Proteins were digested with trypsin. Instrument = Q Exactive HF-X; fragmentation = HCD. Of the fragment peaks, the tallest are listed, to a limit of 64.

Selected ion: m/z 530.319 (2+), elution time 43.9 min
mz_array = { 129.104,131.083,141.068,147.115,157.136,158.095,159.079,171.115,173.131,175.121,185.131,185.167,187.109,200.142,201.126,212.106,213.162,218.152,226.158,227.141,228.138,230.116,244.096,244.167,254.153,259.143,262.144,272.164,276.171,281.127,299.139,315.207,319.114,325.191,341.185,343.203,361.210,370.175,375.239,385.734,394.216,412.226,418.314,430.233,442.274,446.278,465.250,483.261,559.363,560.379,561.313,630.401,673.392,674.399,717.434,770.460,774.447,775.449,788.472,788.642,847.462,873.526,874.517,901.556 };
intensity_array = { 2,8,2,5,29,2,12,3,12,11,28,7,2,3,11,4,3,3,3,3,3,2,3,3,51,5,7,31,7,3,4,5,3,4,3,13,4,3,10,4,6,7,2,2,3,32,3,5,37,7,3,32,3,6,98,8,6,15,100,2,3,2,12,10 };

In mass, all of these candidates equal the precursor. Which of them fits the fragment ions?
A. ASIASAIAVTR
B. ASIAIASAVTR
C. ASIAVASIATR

Which one? A, ASIASAIAVTR. Matched b and y ions by option: 13 for A, 10 for B and 9 for C.

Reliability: 0.99
Peak labels: 131.083 a2 | 141.068 b2-H2O | 157.136 int. IA-CO | 158.095 y1-NH3 | 159.079 b2 | 171.115 int. AV | 173.131 int. SI-CO | 175.121 y1 | 185.131 int. IA | 201.126 int. SI | 212.106 int. ASA-H2O | 230.116 int. ASA | 244.167 a3 | 254.153 b3-H2O | 259.143 y2-NH3 | 272.164 b3 | 276.171 y2 | 315.207 a4 | 325.191 b4-H2O | 343.203 b4 | 375.239 y3 | 385.734 y8-H2O++ | 412.226 b5-H2O | 430.233 b5 | 442.274 y9-H2O++ | 446.278 y4 | 483.261 b6-H2O | 559.363 y5 | 630.401 y6 | 717.434 y7 | 770.460 y8-H2O | 788.472 y8 | 901.556 y9